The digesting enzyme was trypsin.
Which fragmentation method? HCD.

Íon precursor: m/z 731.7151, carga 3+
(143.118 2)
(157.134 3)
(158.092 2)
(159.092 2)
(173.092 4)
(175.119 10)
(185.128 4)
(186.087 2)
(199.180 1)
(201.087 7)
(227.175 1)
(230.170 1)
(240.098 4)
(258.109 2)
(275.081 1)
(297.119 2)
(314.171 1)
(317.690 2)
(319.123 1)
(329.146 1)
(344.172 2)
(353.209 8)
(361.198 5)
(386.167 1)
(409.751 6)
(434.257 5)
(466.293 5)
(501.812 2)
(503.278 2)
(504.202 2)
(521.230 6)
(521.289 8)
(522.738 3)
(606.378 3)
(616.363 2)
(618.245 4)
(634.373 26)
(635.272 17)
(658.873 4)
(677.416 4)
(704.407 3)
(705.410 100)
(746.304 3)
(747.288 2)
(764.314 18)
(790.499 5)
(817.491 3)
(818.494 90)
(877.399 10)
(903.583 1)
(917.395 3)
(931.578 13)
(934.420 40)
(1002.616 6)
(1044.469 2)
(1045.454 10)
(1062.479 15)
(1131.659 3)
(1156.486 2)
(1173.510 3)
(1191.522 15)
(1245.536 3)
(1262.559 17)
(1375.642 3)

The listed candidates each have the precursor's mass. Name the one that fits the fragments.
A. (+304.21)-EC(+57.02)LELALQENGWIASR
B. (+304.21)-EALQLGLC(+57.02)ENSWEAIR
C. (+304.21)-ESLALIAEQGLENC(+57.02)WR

C, namely (+304.21)-ESLALIAEQGLENC(+57.02)WR.

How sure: 99%
Fragment matches:
* 157.134 = internal LA-CO
* 158.092 = y1-NH3+
* 159.092 = imm(W)
* 173.092 = internal AE-CO
* 175.119 = y1+
* 185.128 = internal LA
* 186.087 = internal QG
* 199.180 = internal LI-CO
* 201.087 = internal AE
* 227.175 = internal LI
* 240.098 = internal EQ-H2O
* 258.109 = internal EQ
* 275.081 = internal NC(+57.02)
* 314.171 = internal IAE
* 329.146 = internal AEQ
* 344.172 = y2-NH3+
* 361.198 = y2+
* 386.167 = internal AEQG
* 434.257 = b1+
* 503.278 = b2-H2O+
* 504.202 = y3-NH3+
* 521.230 = y3+
* 521.289 = b2+
* 522.738 = y8-H2O++
* 606.378 = a3+
* 616.363 = b3-H2O+
* 618.245 = y4-NH3+
* 634.373 = b3+
* 635.272 = y4+
* 677.416 = a4+
* 705.410 = b4+
* 746.304 = y5-H2O+
* 747.288 = y5-NH3+
* 764.314 = y5+
* 790.499 = a5+
* 818.494 = b5+
* 877.399 = y6+
* 903.583 = a6+
* 917.395 = y7-NH3+
* 931.578 = b6+
* 934.420 = y7+
* 1002.616 = b7+
* 1044.469 = y8-H2O+
* 1045.454 = y8-NH3+
* 1062.479 = y8+
* 1131.659 = b8+
* 1173.510 = y9-H2O+
* 1191.522 = y9+
* 1245.536 = y10-NH3+
* 1262.559 = y10+
* 1375.642 = y11+